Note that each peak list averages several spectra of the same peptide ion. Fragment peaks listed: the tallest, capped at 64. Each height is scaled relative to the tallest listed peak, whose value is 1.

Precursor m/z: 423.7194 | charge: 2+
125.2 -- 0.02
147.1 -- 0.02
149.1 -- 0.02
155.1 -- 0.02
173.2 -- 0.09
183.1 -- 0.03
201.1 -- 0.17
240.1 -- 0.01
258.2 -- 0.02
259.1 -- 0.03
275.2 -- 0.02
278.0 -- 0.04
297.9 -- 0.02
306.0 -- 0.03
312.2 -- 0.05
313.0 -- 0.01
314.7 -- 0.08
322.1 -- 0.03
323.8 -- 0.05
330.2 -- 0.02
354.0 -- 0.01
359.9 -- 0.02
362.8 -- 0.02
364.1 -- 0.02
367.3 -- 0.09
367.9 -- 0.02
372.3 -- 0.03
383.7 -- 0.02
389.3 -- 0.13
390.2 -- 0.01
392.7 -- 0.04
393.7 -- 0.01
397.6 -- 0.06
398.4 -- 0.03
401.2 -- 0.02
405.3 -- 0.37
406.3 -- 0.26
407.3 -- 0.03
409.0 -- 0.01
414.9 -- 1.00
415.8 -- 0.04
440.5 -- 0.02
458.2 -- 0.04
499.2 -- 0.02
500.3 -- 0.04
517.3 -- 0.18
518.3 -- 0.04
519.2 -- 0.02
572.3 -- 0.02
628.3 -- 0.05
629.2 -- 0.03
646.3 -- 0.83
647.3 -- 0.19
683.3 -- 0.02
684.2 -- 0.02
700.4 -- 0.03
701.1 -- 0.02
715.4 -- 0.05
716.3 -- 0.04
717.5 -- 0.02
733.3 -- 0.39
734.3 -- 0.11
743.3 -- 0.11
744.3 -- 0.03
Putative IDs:
- LSEQNQK (confidence 0.99)
PTMs: none
Protein: Thioredoxin-2, mitochondrial (trx2, O94504)
Species: Schizosaccharomyces pombe
Stretches of unproven order: none
Matched peaks: y1 at 147.1; a2 at 173.2; b2-H2O at 183.1; b2 at 201.1; y2-NH3 at 258.2; y4++ at 259.1; y2 at 275.2; b3-H2O at 312.2; b3 at 330.2; y6++ at 367.3; y3 at 389.3; y3 isotope at 390.2; precursor-H2O++ at 414.9; b4 at 458.2; y4-NH3 at 500.3; y4 at 517.3; y4 isotope at 518.3; b5 at 572.3; y5-H2O at 628.3; y5 at 646.3; y5 isotope at 647.3; b6-NH3 at 683.3; b6 at 700.4; y6-H2O at 715.4; y6 at 733.3; y6 isotope at 734.3

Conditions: Species of origin: Schizosaccharomyces pombe. These are CID spectra. Fragments were measured at unit resolution, so match them within 0.5 m/z.